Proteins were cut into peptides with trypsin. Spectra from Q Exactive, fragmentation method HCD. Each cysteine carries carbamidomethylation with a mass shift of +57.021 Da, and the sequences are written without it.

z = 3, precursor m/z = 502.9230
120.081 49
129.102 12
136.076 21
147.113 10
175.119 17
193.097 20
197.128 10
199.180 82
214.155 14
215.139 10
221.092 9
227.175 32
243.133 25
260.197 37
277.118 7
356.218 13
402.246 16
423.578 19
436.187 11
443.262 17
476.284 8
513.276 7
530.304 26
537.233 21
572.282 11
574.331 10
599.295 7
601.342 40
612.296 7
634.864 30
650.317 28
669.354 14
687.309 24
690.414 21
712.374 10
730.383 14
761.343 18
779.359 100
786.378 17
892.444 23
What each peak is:
imm F	120.081
y5	601.342
y4	530.304
y1	175.119
y3	402.246
y6	730.383
b2-H2O	197.128
b2	215.139
y6-H2O	712.374
y4-NH3	513.276
b6-H2O	612.296
Best candidate: ITQASEFEAQQVR
Confidence: confident
Elemental formula: C64H103N19O23
Calculated monoisotopic mass: 1505.7474 Da
Precursor mass error: -0.2 ppm
Share of listed intensity explained: 24%
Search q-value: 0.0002